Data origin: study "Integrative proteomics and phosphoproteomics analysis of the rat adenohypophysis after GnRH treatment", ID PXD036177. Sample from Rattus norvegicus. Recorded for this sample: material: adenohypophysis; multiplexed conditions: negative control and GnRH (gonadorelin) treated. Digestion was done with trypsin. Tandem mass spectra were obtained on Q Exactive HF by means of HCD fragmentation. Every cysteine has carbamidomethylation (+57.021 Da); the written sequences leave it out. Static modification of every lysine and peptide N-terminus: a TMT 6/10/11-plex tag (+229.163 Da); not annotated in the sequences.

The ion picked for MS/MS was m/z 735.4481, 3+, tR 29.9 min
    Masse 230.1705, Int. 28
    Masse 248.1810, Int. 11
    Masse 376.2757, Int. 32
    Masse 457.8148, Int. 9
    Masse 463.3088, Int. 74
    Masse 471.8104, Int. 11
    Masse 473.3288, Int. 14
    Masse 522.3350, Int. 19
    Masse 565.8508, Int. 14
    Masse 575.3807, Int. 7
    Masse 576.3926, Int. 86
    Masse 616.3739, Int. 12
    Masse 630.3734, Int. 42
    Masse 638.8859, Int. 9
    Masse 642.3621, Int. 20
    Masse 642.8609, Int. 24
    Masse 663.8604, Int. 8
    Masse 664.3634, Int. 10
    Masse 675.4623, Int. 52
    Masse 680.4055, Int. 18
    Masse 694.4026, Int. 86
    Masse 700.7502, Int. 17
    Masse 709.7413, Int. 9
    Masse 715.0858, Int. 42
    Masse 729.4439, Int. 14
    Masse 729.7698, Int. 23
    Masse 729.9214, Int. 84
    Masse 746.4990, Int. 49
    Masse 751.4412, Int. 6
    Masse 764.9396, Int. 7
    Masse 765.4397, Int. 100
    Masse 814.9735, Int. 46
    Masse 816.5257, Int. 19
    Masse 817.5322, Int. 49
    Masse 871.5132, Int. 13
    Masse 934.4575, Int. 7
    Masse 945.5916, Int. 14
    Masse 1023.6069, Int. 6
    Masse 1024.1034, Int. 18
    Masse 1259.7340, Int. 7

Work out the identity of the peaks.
{"y1+": 376.2757, "y2+": 463.3088, "y3+": 576.3926, "y4+": 675.4623, "y5+": 746.4990, "y6+": 817.5322, "y7+": 945.5916, "b5++": 471.8104, "b6++": 522.3350, "b7++": 565.8508, "b8+": 1259.7340, "b8++": 630.3734, "b9++": 694.4026, "b10++": 729.9214, "b11++": 765.4397, "b12++": 814.9735, "b13++": 871.5132, "parent-H2O+++": 729.4439, "parent-NH3+++": 729.7698, "cleaved tag": 230.1705}

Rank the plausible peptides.
KQGGITSEQAAVISK
Confidence: 99%

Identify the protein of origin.
COMM domain-containing protein 1 (Commd1, A0ABK0LU39), residues 81 to 95; number of other genes with the same peptide: 1.

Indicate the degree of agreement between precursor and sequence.
Calculated m/z 735.4454 implies an error of +3.6 ppm.